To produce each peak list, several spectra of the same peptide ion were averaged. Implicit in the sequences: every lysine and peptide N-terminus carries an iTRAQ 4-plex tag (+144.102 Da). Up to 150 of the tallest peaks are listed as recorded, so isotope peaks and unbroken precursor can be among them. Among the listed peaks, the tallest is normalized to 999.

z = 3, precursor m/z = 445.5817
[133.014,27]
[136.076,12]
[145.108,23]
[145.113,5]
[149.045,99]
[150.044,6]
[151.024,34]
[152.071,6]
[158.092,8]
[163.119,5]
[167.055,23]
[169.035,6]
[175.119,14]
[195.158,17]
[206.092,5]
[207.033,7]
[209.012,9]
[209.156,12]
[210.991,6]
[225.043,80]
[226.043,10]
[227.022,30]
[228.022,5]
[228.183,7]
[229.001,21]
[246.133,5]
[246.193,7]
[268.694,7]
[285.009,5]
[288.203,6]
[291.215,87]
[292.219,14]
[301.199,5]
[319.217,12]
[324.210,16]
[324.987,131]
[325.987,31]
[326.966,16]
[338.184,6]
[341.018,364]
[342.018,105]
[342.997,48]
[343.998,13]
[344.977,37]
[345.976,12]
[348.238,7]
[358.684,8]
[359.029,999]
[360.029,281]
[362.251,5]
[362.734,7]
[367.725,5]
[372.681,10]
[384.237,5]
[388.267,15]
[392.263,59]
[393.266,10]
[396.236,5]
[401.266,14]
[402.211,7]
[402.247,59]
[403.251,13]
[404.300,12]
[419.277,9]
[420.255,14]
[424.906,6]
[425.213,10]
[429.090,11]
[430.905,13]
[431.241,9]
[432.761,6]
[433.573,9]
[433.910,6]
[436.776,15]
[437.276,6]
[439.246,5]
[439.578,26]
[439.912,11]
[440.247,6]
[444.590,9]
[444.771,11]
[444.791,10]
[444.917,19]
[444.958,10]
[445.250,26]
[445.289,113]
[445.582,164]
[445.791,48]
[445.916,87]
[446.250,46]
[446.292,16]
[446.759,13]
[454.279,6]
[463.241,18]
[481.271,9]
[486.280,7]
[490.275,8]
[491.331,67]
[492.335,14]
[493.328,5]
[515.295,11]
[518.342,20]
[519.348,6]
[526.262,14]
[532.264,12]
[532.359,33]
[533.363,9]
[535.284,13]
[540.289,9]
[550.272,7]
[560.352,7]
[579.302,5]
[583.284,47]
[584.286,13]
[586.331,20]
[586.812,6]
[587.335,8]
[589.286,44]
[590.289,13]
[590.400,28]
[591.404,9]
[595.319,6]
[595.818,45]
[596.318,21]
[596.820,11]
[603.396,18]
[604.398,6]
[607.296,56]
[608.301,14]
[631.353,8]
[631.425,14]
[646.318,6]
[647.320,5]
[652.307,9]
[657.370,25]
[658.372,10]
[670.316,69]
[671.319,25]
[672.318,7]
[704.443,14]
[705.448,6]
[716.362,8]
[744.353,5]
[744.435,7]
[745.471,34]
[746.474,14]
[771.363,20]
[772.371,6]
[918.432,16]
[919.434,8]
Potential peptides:
#1 KFTSGTSYR: 0.90
Mods: only the fixed ones | Theoretical neutral mass: 1333.7234 Da | Matched intensity: 15% | Bond coverage: 8 of 8 | Order not shown by the fragments: none
Matched peaks: 445.582 parent+++ | 445.916 parent+++ isotope | 670.316 y6 | 583.284 y5 | 446.250 parent+++ 2nd isotope | 439.578 parent-H2O+++ | 671.319 y6 isotope | 145.108 tag ion | 771.363 y7 | 324.210 b3-H2O++ | 918.432 y8 | 526.262 y4 | 175.119 y1 | 584.286 y5 isotope | 209.156 b1++ | 136.076 Y immonium | 439.912 parent-H2O+++ isotope | 425.213 y3 | 652.307 y6-H2O | 158.092 y1-NH3 | 919.434 y8 isotope | 490.275 b7-H2O++ | 672.318 y6 2nd isotope | 440.247 parent-H2O+++ 2nd isotope | 338.184 y2 | 772.371 y7 isotope | 367.725 b4-H2O++ | 396.236 b5-H2O++

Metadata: Taxon: Plasmodium falciparum. Dissociation method: HCD.